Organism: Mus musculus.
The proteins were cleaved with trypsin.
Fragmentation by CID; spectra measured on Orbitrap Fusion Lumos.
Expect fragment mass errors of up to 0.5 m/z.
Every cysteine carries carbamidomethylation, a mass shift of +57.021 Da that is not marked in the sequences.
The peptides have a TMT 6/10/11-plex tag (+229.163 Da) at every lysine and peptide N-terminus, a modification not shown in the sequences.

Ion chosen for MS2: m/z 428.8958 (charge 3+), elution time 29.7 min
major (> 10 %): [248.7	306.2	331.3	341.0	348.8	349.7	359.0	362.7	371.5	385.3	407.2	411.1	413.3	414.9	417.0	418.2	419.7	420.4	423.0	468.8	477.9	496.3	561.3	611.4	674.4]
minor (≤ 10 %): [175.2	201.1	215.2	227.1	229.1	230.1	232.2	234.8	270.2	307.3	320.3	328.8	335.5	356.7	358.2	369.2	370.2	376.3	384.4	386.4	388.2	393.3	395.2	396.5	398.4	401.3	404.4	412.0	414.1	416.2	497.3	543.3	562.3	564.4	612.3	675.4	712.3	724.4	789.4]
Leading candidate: EHDLETVGR [99%]
Chemical formula: C51[13C]4H90N15[15N]O19; Theoretical neutral mass: 1283.6673 Da; Explained intensity: 50%; Cleavages seen: 6 of 8; From protein: Potassium voltage-gated channel subfamily V member 2 (Kcnv2, Q8CFS6); Measured neutral mass: 1283.666 Da; Stretches of unproven order: E1-H2, E5-T6
Peaks accounted for:
  175.2 y1
  215.2 y2-NH3
  232.2 y2
  248.7 b2²⁺
  306.2 b3²⁺
  331.3 y3
  362.7 b4²⁺
  395.2 y7²⁺
  423.0 precursor-H2O³⁺
  468.8 b6-H2O²⁺
  477.9 b6²⁺
  496.3 b2
  497.3 b2+i
  561.3 y5
  562.3 y5+i
  611.4 b3
  612.3 b3+i
  674.4 y6
  675.4 y6+i
  724.4 b4
  789.4 y7